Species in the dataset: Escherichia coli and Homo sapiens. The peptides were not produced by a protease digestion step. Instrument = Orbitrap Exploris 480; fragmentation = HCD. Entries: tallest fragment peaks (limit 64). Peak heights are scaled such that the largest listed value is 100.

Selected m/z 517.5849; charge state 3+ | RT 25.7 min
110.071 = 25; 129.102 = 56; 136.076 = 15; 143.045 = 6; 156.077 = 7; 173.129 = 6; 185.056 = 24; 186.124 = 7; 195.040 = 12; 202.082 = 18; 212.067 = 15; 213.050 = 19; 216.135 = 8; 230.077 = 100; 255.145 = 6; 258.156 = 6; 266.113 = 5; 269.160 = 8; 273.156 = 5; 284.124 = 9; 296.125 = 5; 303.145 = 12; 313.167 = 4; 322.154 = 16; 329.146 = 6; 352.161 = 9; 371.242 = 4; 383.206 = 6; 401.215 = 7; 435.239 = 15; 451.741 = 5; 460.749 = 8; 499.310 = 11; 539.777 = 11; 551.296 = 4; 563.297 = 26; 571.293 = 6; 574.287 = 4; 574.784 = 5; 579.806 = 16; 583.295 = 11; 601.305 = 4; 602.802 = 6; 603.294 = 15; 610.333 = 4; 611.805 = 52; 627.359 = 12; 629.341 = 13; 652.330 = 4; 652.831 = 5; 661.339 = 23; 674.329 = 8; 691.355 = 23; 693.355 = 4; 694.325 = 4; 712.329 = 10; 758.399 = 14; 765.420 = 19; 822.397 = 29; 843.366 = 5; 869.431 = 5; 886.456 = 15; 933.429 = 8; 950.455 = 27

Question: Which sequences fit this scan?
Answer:
* DNVGSKQMQQIRM[Oxidation] - near certain

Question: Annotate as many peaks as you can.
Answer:
230.077	b2
611.805	y10^2
822.397	y6
950.455	y7
563.297	y4
691.355	y5
661.339	y11^2
213.050	b2-17
202.082	a2
579.806	y10-64^2
322.154	y2
212.067	b2-18
603.294	y10-17^2
886.456	y7-64
435.239	y3
758.399	y6-64
629.341	y11-64^2
627.359	y5-64
583.295	y9^2
539.777	y8^2
712.329	b7-17
933.429	y7-17
216.135	internal SK
674.329	y5-17
401.215	internal GSKQ
258.156	y2-64
329.146	b3
602.802	y10-18^2
255.145	internal GSK-18
574.784	y9-17^2
652.831	y11-17^2
273.156	internal GSK
843.366	b8-17
574.287	y9-18^2
652.330	y11-18^2
551.296	y9-64^2
693.355	b12^2
371.242	y3-64

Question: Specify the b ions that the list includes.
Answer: b2, b3 and b12.

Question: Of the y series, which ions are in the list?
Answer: y2, y3, y4, y5, y6, y7, y8, y9, y10 and y11.

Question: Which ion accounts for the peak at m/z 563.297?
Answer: m/z 563.297, ion y4, the last 4 residues (QIRM), charge 1+.

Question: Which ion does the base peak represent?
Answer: At m/z 230.077: b2, corresponding to the first 2 residues (DN), charge 1+.